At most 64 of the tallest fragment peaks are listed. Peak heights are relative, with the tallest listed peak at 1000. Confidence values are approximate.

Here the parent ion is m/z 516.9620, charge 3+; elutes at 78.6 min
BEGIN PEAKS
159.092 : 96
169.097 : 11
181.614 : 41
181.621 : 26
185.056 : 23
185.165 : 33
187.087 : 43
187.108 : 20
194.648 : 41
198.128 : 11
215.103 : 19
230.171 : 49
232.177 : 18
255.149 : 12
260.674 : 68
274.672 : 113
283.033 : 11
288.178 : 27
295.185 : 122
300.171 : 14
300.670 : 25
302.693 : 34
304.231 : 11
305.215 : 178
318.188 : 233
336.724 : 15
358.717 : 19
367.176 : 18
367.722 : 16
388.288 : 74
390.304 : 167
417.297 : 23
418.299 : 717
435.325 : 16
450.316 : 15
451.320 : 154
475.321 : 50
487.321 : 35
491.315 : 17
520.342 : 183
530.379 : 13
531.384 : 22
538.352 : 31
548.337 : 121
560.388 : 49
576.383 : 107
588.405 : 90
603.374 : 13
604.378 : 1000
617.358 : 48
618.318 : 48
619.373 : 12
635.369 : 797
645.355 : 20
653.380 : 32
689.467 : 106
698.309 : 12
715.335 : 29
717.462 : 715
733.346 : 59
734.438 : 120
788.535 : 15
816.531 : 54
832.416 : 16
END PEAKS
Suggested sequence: (tmtpro)-IWLVDS(ph)K(tmtpro) (0.99)
Modified residues: a TMTpro tag on the N-terminus, phosphorylation on S6 and a TMTpro tag on K7
Molecular formula: C57[13C]14H116N11[15N]4O20P
Monoisotopic mass: 1547.8610 Da
Error: +2.1 ppm
Bonds covered: 6 of 6
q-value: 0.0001
Species: Mus musculus
Observed mass: 1547.864 Da
Residues whose order the peaks leave open: none
Annotation: W immonium at 159.092, internal VD-CO at 187.108, internal VD at 215.103, y2-H3PO4²⁺ at 260.674, internal DS(ph) at 283.033, internal WL at 300.171, intact tag at 305.215, y3-H3PO4²⁺ at 318.188, y3²⁺ at 367.176, y4-H3PO4²⁺ at 367.722, a1 at 390.304, b1 at 418.299, y1 at 451.320, y2-H3PO4 at 520.342, a2 at 576.383, b2 at 604.378, y2 at 618.318, y3-H3PO4 at 635.369, a3 at 689.467, y3-H2O at 715.335, b3 at 717.462, y3 at 733.346, y4-H3PO4 at 734.438, a4 at 788.535, b4 at 816.531, y4 at 832.416

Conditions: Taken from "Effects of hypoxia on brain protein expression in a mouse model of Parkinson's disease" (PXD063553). Source organism: Mus musculus. Substantia nigra lysed in urea/SDS EPPS buffer, reduced, alkylated, SP3 cleanup, Lys-C/trypsin digestion, TMTpro labelling and pooling; Fe-NTA phosphopeptide enrichment, flow-through for total proteome with basic reversed-phase fractionation; Orbitrap Fusion Lumos/Eclipse LC-MS/MS. The protease used was trypsin. Method used for fragmentation: HCD.